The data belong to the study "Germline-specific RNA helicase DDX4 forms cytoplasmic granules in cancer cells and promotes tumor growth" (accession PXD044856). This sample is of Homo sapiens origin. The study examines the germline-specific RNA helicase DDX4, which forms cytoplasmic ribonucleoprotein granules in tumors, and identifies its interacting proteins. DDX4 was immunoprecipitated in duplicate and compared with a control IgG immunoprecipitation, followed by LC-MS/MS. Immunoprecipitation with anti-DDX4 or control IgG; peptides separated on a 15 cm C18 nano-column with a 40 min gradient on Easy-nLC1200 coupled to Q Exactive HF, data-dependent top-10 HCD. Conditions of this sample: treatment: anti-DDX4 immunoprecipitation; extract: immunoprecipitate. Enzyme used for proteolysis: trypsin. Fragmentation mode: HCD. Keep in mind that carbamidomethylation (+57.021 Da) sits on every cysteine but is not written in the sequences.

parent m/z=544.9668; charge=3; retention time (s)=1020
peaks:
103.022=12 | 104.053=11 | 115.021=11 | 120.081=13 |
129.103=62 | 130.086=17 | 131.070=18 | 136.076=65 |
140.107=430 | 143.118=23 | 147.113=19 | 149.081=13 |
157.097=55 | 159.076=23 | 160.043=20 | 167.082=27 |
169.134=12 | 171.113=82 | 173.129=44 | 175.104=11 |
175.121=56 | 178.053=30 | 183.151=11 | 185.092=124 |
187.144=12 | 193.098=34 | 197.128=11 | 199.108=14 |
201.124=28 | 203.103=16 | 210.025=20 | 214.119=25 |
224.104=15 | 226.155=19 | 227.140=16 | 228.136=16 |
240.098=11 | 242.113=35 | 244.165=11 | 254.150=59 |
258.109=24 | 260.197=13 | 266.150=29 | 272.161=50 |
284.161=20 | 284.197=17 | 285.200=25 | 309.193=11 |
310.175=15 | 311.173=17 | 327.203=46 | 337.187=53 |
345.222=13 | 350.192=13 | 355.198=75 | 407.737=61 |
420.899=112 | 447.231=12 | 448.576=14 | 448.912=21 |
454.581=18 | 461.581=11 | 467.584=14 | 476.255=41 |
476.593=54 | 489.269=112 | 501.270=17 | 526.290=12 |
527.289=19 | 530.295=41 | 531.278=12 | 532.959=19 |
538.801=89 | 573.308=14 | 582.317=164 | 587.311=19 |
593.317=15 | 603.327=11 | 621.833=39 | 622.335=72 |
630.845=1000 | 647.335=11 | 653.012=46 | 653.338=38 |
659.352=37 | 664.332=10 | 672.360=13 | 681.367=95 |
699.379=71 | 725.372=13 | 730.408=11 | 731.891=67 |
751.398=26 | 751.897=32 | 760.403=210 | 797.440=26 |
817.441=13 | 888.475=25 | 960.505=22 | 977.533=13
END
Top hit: LGTTPSVYGGAGGR(me)GIR
Certainty: leaning, 80%
Other candidates: -
Precursor neutral mass: 1631.879 Da
Fragment ions: 136.076 = imm(Y), 143.118 = a2, 157.097 = internal-PS-CO, 159.076 = internal-GT, 167.082 = internal-PS-H2O, 171.113 = b2, 175.121 = y1, 185.092 = internal-PS, 199.108 = internal-TP, 203.103 = internal-TT, 244.165 = a3, 254.150 = b3-H2O, 266.150 = internal-PSV-H2O, 272.161 = b3, 284.161 = internal-PSV, 345.222 = y3, 355.198 = b4-H2O, 407.737 = y9²⁺, 454.581 = y14³⁺, 489.269 = y10²⁺, 530.295 = y11-NH3²⁺, 538.801 = y11²⁺, 573.308 = y12-H2O²⁺, 582.317 = y12²⁺, 621.833 = y13-H2O²⁺, 622.335 = y13-NH3²⁺, 630.845 = y13²⁺, 672.360 = y14-H2O²⁺, 681.367 = y14²⁺, 731.891 = y15²⁺, 751.398 = y16-H2O²⁺, 751.897 = y16-NH3²⁺, 760.403 = y16²⁺, 797.440 = y9-NH3, 960.505 = y10-NH3, 977.533 = y10